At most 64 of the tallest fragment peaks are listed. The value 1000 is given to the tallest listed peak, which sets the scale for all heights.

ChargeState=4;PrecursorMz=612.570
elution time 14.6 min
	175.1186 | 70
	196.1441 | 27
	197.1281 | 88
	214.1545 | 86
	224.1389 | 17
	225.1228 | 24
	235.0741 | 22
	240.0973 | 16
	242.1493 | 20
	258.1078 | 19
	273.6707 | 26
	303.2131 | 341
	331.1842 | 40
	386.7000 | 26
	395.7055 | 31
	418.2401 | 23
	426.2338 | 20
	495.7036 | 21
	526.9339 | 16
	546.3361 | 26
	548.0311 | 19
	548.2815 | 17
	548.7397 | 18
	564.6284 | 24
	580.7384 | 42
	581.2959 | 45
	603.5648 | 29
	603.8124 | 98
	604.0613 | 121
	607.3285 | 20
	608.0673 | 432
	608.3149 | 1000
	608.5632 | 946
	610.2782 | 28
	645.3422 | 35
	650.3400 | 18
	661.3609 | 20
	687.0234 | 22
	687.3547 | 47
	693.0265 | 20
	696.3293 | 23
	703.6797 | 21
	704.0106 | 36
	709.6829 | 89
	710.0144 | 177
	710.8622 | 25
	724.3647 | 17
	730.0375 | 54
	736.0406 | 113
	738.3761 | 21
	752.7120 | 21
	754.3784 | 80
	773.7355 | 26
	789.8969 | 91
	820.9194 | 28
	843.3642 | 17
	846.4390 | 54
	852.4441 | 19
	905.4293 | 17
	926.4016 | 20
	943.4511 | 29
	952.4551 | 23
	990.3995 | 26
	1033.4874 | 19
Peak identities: 175.1186 = y1 +R, 303.2131 = y2 +K, 418.2401 = y3 +D, 546.3361 = y4 +K, 273.6707 = y4^2+, 661.3609 = y5 +D, 331.1842 = y5^2+, 395.7055 = y6^2+ +E, 905.4293 = y7 +D, 1033.4874 = y8 +Q, 581.2959 = y9^2+ +K, 645.3422 = y10^2+ +K, 710.8622 = y11^2+ +M, 754.3784 = y12^2+ +S, 789.8969 = y13^2+ +A, 526.9339 = y13^3+, 846.4390 = y14^2+ +L, 564.6284 = y14^3+, 607.3285 = y15^3+ +K, 650.3400 = y16^3+ +E, 693.0265 = y17^3+ +Q, 736.0406 = y18^3+ +E, 773.7355 = y19^3+ +I, 242.1493 = b2 +QI, 386.7000 = y6-H2O^2+, 224.1389 = b2-H2O, 225.1228 = b2-NH3, 610.2782 = b5-H2O, 738.3761 = b6-H2O, 852.4441 = b7-NH3, 426.2338 = b7-H2O^2+, 820.9194 = b14-NH3^2+, 214.1545 = a2, 608.0673 = precursor-H2O^4+, 608.3149 = precursor-NH3^4+, 240.0973 = internal EQ-H2O, 258.1078 = internal EQ, 608.5632 = precursor-NH3^4+ M+1
Peptide: QIEQEKLASMKKQDEDKDKR 0.99
Explained intensity: 78%
Cleavages seen: 19 of 19
Protein: Serine/arginine repetitive matrix protein 1 (SRRM1, Q8IYB3)
Protein's organism: Homo sapiens

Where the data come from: The sample is from Homo sapiens. Experimental condition: strain: HEK293T; material: cells. Proteolytic enzyme: trypsin. The technique used to fragment the peptides was HCD.